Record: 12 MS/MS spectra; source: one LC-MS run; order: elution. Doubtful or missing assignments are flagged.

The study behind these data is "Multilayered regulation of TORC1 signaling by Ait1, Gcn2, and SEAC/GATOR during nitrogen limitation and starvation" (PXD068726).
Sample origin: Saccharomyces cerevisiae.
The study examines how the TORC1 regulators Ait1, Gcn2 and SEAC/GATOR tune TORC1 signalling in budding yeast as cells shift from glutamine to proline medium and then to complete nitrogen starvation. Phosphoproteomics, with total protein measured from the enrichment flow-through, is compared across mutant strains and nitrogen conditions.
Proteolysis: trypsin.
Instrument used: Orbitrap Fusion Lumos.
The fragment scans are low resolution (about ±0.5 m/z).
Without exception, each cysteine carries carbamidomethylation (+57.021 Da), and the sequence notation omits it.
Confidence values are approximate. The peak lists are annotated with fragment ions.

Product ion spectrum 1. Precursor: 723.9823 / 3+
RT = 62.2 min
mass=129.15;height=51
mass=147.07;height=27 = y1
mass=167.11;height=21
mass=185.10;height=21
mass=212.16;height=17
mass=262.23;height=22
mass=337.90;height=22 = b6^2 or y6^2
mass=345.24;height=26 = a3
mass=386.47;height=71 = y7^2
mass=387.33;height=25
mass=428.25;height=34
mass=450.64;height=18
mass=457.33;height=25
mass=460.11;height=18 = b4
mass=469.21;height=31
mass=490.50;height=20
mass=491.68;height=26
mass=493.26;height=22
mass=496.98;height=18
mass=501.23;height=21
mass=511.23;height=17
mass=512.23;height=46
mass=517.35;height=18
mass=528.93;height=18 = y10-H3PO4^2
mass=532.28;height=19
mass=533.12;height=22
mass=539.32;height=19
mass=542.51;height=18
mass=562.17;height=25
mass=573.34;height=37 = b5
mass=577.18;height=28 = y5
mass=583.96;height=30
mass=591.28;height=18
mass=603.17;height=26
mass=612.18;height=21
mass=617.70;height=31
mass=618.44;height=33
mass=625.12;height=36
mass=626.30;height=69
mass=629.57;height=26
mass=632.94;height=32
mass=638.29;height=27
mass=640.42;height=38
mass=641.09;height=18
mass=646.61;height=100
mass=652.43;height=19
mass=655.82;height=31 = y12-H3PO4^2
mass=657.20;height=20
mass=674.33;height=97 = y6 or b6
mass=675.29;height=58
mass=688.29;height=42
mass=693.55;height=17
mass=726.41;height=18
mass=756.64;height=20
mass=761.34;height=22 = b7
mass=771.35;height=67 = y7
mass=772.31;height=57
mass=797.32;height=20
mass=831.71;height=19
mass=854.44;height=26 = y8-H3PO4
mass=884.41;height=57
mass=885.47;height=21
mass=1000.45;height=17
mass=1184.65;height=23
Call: TRDSITSSS[Phospho]TTT[Phospho]PPSSQQK at M+1
Match confidence: 25%
Next best: TRDSITSSST[Phospho]TT[Phospho]PPSSQQK at M+1 (confidence 15%); TRDSITSS[Phospho]STTT[Phospho]PPSSQQK at M+1 (confidence 10%); TRDSITSSS[Phospho]T[Phospho]TTPPSSQQK at M+1 (confidence 10%); other (confidence 40%)
Same sequence; the site is what is uncertain.
Neutral mass: 2168.925 Da (M+1 peak)

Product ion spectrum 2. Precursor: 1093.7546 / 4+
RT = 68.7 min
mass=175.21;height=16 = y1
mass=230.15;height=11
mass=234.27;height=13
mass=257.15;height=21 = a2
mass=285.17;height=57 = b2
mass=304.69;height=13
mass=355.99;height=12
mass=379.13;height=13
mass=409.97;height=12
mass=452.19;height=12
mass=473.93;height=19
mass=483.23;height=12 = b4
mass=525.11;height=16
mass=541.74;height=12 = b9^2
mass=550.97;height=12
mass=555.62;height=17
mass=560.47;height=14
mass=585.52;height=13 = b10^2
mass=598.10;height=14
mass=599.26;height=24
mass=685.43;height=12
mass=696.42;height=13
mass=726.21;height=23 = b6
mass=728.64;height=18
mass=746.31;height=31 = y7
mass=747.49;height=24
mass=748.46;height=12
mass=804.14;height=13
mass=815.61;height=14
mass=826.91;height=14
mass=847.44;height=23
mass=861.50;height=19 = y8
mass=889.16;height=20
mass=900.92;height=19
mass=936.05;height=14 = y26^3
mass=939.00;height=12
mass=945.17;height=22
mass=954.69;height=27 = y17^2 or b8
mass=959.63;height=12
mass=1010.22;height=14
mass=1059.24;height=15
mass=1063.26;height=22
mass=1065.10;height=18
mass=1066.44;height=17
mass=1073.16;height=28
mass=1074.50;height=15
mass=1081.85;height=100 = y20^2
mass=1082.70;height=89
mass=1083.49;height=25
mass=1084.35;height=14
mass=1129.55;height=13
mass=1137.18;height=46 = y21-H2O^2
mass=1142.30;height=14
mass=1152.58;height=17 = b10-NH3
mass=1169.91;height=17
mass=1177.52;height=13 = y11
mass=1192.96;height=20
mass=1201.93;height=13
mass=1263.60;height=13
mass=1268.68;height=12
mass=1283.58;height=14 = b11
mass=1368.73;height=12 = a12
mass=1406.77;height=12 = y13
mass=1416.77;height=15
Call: RQPTDQNNQSNLNGGNNTQQPGTNSHYNN[Deamidated]TNTDNVSGLTR
Match confidence: 40%
Next best: RQPTDQNNQSNLNGGNNTQQPGTNSHYN[Deamidated]NTNTDNVSGLTR (confidence 25%); RQPTDQNNQSNLN[Deamidated]GGNNTQQPGTNSHYNNTNTDNVSGLTR (confidence 10%); other (confidence 25%)
Same sequence; the site is what is uncertain.
Neutral mass: 4370.989 Da

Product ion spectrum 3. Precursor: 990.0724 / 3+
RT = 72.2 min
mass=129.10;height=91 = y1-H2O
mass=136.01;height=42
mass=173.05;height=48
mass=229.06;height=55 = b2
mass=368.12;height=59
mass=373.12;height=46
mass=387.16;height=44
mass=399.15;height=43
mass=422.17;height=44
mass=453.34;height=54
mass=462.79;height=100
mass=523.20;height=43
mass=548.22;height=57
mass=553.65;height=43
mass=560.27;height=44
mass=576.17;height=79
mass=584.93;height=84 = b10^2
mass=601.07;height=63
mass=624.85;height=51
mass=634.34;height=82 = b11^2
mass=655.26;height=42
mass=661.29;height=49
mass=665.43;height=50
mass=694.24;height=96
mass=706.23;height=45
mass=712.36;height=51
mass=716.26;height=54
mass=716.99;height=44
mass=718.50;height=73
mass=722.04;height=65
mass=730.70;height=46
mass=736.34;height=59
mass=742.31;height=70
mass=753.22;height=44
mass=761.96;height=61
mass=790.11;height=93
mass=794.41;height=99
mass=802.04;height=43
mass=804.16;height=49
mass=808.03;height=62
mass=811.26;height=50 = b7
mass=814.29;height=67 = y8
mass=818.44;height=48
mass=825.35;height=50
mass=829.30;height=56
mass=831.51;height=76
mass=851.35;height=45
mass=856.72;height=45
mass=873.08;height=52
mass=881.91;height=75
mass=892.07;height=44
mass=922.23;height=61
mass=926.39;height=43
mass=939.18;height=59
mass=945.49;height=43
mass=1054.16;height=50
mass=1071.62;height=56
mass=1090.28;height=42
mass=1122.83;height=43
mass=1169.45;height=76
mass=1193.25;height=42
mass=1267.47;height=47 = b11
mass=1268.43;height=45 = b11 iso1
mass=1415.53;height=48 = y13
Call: EVDEHSNENNVATLNNEEDGGS[Phospho]AGEEK at M+1
Match confidence: 70%
Next best: other (confidence 30%)
Neutral mass: 2967.195 Da (M+1 peak)

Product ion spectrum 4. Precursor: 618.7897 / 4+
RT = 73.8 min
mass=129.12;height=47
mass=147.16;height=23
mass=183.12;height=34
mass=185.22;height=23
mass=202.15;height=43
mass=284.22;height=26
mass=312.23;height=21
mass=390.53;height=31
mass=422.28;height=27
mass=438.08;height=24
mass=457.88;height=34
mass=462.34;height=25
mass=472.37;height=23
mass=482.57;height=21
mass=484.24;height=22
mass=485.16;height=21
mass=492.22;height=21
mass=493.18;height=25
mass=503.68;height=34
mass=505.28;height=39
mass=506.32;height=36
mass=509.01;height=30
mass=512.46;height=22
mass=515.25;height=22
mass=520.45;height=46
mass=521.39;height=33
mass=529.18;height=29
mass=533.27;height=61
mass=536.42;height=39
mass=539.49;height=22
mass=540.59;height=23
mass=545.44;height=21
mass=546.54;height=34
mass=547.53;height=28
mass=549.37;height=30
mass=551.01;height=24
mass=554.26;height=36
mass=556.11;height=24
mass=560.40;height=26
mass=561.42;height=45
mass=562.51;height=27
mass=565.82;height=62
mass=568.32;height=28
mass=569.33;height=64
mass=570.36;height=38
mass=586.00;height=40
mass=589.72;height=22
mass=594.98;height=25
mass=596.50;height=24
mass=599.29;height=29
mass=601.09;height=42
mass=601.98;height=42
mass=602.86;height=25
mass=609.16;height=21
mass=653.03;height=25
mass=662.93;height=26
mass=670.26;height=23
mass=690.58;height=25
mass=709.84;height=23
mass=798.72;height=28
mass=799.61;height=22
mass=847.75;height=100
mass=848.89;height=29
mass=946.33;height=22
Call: unassigned
Neutral mass: 2471.130 Da

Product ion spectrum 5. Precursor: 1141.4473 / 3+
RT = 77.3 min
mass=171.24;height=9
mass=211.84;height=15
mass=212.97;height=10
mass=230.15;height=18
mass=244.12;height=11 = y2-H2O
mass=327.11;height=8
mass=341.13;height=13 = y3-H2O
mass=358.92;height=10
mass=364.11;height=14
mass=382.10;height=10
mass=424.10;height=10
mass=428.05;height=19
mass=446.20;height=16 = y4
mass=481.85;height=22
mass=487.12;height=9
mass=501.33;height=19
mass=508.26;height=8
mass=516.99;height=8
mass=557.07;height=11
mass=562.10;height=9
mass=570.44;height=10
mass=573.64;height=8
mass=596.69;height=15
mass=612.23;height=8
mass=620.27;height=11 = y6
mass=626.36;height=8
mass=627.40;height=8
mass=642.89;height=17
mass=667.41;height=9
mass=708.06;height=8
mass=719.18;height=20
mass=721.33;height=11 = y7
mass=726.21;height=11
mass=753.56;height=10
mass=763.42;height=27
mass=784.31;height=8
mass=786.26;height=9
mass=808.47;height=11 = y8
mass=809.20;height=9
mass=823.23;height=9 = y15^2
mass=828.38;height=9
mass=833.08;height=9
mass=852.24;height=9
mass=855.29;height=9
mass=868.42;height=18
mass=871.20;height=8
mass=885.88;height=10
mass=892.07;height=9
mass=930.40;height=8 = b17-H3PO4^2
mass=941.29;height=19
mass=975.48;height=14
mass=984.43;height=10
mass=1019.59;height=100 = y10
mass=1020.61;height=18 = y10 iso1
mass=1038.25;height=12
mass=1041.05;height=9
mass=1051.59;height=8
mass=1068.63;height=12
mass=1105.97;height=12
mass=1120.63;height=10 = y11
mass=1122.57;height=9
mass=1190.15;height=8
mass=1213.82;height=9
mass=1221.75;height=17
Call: DANDNDTNENDDENIST[Phospho]NETTPNSTSSSPDK at M+1
Match confidence: 30%
Next best: DANDNDTNENDDENIS[Phospho]TNETTPNSTSSSPDK at M+1 (confidence 25%); DANDNDT[Phospho]NENDDENISTNETTPNSTSSSPDK at M+1 (confidence 25%); other (confidence 20%)
Same sequence; the site is what is uncertain.
Neutral mass: 3421.320 Da (M+1 peak)

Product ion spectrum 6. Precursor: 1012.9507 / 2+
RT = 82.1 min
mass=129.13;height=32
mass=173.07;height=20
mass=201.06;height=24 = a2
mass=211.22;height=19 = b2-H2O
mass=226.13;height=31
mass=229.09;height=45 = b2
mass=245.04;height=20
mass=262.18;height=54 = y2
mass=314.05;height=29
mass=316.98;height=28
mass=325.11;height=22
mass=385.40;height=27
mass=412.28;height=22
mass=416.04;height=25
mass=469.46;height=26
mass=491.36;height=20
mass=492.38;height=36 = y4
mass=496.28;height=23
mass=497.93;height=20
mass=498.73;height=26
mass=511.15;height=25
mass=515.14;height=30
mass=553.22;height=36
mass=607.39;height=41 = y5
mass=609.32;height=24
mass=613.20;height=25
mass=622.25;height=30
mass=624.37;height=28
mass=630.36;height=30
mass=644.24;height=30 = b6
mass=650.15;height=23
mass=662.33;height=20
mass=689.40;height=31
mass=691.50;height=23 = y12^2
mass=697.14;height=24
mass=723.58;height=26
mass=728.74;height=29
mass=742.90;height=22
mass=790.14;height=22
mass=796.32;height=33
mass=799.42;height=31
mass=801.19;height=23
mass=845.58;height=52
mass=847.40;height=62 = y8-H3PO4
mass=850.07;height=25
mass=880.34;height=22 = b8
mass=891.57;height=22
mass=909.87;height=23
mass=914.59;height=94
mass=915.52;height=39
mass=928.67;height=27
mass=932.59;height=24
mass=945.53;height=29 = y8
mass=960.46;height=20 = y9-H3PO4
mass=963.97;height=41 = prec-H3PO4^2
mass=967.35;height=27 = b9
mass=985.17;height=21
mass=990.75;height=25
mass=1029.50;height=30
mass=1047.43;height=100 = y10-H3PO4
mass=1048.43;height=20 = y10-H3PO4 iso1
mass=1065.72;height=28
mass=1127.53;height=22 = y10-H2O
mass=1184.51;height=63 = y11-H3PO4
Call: IDVSNDVHSLGNS[Phospho]DTESR
Match confidence: 90%
Next best: none in contention
Monoisotopic mass: 2023.8484 Da | Intensity explained: 34% | Neutral mass: 2023.887 Da | Order not fixed by the main ion series: I1-D2, V3-D6, V7-H8, G11-S13, T15-E16, S17-R18

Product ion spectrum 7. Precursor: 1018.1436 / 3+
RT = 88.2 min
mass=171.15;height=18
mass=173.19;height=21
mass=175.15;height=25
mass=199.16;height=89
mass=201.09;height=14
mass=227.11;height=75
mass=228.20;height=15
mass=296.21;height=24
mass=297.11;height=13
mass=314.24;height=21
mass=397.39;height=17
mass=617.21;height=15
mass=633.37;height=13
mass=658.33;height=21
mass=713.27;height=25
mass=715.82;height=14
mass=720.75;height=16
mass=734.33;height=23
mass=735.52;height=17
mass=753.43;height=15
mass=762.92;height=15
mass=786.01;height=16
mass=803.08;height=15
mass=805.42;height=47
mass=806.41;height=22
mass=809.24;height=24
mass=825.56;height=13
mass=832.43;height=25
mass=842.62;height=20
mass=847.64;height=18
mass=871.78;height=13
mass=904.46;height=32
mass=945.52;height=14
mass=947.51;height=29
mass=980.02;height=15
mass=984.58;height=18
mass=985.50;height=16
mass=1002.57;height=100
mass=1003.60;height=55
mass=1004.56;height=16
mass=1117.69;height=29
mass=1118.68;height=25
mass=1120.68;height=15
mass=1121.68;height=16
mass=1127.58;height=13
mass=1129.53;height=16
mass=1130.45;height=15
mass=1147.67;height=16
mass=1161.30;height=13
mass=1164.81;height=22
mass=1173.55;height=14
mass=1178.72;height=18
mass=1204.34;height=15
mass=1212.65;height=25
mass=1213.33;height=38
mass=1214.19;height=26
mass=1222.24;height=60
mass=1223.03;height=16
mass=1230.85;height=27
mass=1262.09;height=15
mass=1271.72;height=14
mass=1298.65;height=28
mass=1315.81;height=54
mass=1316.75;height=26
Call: no reliable match
Neutral mass: 3051.409 Da

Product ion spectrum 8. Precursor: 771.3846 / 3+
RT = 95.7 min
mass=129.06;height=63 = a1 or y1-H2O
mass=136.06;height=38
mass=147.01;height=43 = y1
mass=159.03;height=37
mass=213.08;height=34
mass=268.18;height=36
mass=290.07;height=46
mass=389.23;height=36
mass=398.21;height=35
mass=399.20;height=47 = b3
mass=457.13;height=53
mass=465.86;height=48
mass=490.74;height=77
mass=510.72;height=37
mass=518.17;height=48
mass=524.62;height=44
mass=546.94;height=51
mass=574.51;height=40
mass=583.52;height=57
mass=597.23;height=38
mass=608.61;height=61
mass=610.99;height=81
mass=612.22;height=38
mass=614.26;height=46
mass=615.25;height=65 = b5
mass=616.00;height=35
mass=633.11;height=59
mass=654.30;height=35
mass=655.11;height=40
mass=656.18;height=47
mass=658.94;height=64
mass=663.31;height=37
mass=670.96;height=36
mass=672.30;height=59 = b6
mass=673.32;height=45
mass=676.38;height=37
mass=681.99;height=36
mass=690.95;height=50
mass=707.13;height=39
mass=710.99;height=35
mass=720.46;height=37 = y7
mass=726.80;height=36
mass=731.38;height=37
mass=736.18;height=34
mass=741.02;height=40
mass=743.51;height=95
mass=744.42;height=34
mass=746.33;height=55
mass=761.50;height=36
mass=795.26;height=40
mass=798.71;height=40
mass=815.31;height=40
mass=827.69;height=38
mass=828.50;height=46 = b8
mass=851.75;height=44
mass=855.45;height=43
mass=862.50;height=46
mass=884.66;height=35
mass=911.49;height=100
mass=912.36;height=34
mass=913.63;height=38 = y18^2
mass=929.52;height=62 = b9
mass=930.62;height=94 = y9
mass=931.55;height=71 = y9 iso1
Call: RIESEGVGTPSTS[Phospho]PISSLASQK at M+1
Match confidence: 60%
Next best: RIESEGVGTPS[Phospho]TSPISSLASQK at M+1 (confidence 10%); RIESEGVGTPST[Phospho]SPISSLASQK at M+1 (confidence 10%); other (confidence 20%)
Same sequence; the site is what is uncertain.
Neutral mass: 2311.132 Da (M+1 peak)

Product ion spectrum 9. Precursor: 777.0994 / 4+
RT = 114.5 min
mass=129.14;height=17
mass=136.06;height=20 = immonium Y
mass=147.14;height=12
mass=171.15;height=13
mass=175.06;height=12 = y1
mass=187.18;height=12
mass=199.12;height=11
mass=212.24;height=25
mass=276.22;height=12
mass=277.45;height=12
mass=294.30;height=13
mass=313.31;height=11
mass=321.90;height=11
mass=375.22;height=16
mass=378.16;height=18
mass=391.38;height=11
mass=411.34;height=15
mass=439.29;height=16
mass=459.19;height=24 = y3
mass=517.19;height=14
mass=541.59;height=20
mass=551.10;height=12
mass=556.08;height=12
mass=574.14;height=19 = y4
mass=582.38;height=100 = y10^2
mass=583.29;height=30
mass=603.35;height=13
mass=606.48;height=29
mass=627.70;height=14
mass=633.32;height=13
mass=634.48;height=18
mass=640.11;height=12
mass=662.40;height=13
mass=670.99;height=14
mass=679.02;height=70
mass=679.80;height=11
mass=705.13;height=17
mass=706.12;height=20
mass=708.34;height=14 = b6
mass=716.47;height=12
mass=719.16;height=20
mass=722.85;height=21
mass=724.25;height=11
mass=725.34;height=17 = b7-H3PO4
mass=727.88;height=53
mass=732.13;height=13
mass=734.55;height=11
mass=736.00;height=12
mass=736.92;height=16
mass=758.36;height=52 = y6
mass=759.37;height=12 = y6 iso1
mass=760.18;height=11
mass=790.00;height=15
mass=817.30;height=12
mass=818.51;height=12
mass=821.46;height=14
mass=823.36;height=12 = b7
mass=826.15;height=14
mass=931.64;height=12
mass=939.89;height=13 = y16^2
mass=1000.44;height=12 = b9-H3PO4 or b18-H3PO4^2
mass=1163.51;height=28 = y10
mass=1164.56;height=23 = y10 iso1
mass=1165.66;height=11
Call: T[Phospho]LSN[Deamidated]PNDFQEPNYLLDPGNHPSDHFR
Match confidence: 25%
Next best: T[Phospho]LSNPN[Deamidated]DFQEPNYLLDPGNHPSDHFR (confidence 25%); T[Phospho]LSNPNDFQEPNYLLDPGNHPSDHFR at M+1 (confidence 15%); TLS[Phospho]NPNDFQEPNYLLDPGNHPSDHFR at M+1 (confidence 15%); other (confidence 20%)
Neutral mass: 3104.368 Da

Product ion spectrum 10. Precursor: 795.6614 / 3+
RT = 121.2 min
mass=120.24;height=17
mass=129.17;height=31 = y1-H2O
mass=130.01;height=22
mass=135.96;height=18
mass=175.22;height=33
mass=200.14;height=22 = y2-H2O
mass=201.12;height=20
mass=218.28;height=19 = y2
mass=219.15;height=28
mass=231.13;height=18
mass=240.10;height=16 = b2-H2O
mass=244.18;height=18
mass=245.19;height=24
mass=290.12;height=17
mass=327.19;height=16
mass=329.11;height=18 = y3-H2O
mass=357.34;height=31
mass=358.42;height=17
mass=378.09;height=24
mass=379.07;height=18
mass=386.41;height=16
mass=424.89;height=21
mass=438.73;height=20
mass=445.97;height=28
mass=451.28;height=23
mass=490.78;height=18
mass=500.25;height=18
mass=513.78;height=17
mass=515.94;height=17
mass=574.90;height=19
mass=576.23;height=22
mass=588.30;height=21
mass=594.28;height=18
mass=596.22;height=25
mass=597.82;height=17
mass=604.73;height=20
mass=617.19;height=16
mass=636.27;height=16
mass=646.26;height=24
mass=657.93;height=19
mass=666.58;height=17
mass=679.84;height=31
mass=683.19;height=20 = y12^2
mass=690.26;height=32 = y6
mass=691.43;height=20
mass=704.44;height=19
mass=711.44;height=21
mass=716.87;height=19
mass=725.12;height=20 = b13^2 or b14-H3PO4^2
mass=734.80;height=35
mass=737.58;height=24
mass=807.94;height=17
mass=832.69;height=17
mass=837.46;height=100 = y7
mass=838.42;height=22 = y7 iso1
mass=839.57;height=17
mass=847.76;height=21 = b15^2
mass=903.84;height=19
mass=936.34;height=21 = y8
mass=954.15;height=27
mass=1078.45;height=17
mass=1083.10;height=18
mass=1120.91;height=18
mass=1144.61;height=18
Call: EQFS[Phospho]SESSGANDEVFDDLEAK at M+1
Match confidence: 30%
Next best: EQFSS[Phospho]ESSGANDEVFDDLEAK at M+1 (confidence 25%); EQFSSES[Phospho]SGANDEVFDDLEAK at M+1 (confidence 20%); EQFSSESS[Phospho]GANDEVFDDLEAK at M+1 (confidence 15%)
Same sequence; the site is what is uncertain.
Neutral mass: 2383.962 Da (M+1 peak)

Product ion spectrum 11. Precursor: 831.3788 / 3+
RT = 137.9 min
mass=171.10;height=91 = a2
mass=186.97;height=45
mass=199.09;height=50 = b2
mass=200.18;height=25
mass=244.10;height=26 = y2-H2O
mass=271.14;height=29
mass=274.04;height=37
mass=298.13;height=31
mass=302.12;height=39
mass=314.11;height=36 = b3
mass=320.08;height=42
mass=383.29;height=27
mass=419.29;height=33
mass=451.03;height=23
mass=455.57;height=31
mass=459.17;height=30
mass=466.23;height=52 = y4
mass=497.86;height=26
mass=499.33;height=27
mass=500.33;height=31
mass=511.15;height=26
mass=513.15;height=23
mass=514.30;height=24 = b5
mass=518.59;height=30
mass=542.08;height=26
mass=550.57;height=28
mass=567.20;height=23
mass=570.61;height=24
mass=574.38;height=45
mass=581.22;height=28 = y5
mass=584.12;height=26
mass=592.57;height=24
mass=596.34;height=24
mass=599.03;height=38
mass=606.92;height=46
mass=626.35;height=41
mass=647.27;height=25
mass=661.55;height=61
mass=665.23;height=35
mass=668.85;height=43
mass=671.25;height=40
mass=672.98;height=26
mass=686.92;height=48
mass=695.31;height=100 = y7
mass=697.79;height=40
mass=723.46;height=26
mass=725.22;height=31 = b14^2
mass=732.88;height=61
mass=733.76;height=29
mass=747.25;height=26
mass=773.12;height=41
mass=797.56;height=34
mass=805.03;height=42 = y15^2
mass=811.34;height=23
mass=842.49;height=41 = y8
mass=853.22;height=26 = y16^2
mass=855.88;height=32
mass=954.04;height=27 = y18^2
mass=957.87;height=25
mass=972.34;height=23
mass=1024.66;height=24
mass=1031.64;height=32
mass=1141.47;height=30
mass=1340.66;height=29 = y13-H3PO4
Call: VVDSLASNPGLMS[Phospho]PSNFGGDFGSR at M+1
Match confidence: 70%
Next best: VVDSLASNPGLMSPS[Phospho]NFGGDFGSR at M+1 (confidence 20%)
Same sequence; the site is what is uncertain.
Neutral mass: 2491.115 Da (M+1 peak)

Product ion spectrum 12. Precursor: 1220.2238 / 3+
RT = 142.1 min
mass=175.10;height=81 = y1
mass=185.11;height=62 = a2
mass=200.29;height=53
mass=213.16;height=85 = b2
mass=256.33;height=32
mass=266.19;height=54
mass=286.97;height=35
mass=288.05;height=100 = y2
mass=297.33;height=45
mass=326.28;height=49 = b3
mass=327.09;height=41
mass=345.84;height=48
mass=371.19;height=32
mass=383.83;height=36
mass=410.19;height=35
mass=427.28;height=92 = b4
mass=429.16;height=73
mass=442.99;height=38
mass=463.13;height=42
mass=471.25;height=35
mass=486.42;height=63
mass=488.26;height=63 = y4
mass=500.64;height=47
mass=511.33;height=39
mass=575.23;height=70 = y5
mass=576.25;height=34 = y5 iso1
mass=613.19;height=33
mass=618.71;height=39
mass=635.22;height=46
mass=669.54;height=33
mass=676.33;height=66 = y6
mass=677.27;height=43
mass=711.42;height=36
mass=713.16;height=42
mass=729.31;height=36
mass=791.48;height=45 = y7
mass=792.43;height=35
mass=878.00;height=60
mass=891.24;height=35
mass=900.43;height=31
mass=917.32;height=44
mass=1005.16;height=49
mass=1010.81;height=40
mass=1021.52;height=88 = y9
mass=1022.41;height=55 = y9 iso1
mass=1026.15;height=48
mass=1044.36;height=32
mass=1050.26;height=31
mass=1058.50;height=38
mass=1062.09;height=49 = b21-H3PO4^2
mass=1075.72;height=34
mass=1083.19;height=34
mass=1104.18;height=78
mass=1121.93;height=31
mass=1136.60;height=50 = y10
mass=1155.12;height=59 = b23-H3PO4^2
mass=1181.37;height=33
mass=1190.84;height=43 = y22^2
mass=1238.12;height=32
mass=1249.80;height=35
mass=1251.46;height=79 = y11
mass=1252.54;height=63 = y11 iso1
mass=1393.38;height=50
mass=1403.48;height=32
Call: IVITPSVS[Phospho]DAQSQALAITDDDGEDDDDDTSSILR at M+1
Match confidence: 35%
Next best: IVITPS[Phospho]VSDAQSQALAITDDDGEDDDDDTSSILR at M+1 (confidence 25%); IVITPSVSDAQS[Phospho]QALAITDDDGEDDDDDTSSILR at M+1 (confidence 10%); IVITPSVSDAQSQALAIT[Phospho]DDDGEDDDDDTSSILR at M+1 (confidence 10%); other (confidence 20%)
Same sequence; the site is what is uncertain.
Neutral mass: 3657.650 Da (M+1 peak)